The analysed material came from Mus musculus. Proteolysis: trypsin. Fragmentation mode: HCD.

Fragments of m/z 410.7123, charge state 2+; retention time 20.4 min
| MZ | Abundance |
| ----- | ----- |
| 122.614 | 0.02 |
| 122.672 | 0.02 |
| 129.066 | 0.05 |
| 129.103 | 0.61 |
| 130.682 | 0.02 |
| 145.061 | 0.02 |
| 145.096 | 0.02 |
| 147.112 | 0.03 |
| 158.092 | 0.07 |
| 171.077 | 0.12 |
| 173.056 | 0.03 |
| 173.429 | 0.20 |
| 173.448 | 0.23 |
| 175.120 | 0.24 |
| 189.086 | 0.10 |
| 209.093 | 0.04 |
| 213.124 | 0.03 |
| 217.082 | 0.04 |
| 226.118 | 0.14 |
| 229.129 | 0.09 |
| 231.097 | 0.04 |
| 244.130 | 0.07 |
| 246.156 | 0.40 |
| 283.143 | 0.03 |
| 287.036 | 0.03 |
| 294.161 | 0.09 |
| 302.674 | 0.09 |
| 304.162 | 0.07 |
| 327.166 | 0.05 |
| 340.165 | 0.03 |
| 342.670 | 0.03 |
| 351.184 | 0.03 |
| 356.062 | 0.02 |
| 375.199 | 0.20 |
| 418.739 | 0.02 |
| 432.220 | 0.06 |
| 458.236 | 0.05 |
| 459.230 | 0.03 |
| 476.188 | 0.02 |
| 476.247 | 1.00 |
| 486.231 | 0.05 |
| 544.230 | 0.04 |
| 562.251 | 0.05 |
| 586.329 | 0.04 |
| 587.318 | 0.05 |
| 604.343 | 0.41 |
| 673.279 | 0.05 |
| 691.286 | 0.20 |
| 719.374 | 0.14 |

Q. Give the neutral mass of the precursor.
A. With 1.00728 as the proton mass, (m/z − 1.00728) × 2 = 819.410 Da.

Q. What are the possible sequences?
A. TDKTEAR
Estimated confidence: confident

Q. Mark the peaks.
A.
158.09,y(1)-NH3+
175.12,y(1)+
189.09,a(2)+
217.08,b(2)+
229.13,y(2)-NH3+
231.10,int. TE
244.13,int. DK
246.16,y(2)+
294.16,y(5)-NH3++
302.67,y(5)++
327.17,b(3)-H2O+
351.18,y(6)-H2O++
375.20,y(3)+
458.24,y(4)-H2O+
476.25,y(4)+
586.33,y(5)-H2O+
587.32,y(5)-NH3+
604.34,y(5)+
719.37,y(6)+

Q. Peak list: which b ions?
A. b2.